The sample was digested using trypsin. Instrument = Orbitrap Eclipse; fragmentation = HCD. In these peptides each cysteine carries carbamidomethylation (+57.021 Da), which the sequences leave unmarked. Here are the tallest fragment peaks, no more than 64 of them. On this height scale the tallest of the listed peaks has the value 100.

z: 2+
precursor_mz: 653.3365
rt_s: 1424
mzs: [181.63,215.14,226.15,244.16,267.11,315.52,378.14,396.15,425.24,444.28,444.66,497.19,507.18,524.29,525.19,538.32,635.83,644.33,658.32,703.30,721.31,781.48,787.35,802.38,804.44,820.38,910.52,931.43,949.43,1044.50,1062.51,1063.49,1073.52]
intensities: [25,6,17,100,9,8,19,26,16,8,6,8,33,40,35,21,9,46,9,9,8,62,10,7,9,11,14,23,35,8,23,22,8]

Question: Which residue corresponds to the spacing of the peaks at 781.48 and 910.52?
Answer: A difference of 129.04 is observed; it matches glutamate (E), residue mass 129.04.

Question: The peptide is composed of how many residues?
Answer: Its length is 11 residues.

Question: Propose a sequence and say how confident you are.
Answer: EEHEPVVEIPK
Probability correct: 99%

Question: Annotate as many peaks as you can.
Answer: 244.16 [y2]; 781.48 [y7]; 910.52 [y8]; 524.29 [y9(2+)]; 396.15 [b3]; 525.19 [b4]; 721.31 [b6]; 820.38 [b7]; 949.43 [b8]; 1062.51 [b9]; 226.15 [y2-H2O]; 378.14 [b3-H2O]; 507.18 [b4-H2O]; 703.30 [b6-H2O]; 1044.50 [b9-H2O]; 497.19 [a4]; 644.33 [p-H2O(2+)]; 267.11 [internal-EH]; 425.24 [internal-EPVV]; 538.32 [internal-PVVEI]